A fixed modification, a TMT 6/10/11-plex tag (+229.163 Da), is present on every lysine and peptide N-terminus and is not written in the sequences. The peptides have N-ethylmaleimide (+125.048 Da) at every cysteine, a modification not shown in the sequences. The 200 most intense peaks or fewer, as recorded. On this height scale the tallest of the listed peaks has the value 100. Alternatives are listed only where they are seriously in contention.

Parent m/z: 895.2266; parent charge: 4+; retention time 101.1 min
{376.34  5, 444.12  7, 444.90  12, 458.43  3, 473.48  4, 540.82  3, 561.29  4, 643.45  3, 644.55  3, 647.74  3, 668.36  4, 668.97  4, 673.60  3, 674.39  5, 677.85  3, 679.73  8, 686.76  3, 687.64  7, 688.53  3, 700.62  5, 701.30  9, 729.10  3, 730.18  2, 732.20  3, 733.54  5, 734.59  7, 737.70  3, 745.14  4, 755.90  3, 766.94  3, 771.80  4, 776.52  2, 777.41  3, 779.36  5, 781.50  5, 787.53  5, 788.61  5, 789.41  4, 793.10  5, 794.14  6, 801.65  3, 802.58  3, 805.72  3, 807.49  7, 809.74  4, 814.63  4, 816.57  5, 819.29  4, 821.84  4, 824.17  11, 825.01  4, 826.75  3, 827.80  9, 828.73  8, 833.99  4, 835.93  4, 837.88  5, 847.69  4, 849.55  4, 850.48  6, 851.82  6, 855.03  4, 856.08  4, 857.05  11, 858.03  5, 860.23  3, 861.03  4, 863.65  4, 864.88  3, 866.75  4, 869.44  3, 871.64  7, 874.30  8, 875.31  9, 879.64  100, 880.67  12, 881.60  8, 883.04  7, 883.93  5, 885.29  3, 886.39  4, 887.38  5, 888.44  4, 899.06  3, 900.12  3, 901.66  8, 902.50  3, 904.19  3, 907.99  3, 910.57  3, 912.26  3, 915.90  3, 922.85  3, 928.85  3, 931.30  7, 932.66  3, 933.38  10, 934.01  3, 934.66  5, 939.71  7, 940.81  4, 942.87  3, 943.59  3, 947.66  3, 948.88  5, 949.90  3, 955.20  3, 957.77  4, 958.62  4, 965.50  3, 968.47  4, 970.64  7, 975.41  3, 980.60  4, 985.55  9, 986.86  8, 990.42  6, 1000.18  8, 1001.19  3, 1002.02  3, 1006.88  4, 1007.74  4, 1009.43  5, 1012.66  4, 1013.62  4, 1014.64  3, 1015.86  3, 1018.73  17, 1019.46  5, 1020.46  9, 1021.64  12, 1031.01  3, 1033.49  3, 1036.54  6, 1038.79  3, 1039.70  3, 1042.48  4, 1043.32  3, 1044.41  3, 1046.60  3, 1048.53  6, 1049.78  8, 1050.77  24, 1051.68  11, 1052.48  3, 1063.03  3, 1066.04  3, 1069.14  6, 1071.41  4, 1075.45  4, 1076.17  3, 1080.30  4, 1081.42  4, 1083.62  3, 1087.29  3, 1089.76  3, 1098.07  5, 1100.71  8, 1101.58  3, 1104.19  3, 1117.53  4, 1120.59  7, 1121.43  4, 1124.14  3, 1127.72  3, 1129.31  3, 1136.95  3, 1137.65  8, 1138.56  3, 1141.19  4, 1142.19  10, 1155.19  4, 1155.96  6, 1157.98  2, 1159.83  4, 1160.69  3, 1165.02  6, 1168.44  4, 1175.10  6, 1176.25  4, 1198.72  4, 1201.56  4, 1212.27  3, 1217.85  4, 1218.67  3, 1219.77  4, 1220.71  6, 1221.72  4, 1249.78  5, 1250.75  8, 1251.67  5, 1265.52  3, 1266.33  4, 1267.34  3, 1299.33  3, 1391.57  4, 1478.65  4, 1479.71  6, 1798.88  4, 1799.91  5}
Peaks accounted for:
- 376.34: y1 +K
- 561.29: y3 +QG
- 674.39: y4 +I
- 787.53: y5 +L
- 1050.77: y14^2
- 1137.65: b8
- 1250.75: b9 +L
- 857.05: b12^2 +CPH
- 827.80: y17-H2O^3 or y17-NH3^3
- 933.38: b6 or y12^2
- 1138.56: b8 M+1
- 1251.67: b9 M+1
Shortlist:
1. FIQDSIFGLCPHM[Oxidation]TEDNKDLIQGK (0.99)
Formula: C151[13C]12H256N35[15N]3O47S2; Protein match: Protein disulfide-isomerase A3 (Pdia3, P27773); Residues: 235-258; Species: Mus musculus; Order not fixed by the main ion series: F1-G8, P11-H12, M13-D19, Q22-G23

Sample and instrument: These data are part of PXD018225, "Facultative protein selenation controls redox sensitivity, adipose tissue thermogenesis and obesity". Origin (species): Mus musculus. Tissue homogenized with TCEP and iodoacetamide or NEM alkylation, LysC/trypsin digestion, C18 SPE; nanoLC C18 180 min gradient, data-dependent MS/MS on Orbitrap (Fusion/Velos), some experiments with TMT SPS-MS3 quantitation. Digestion protease: trypsin. The instrument was LTQ Orbitrap Velos, and the fragmentation method was CID. Low-resolution MS/MS; allow 0.5 m/z on fragment masses.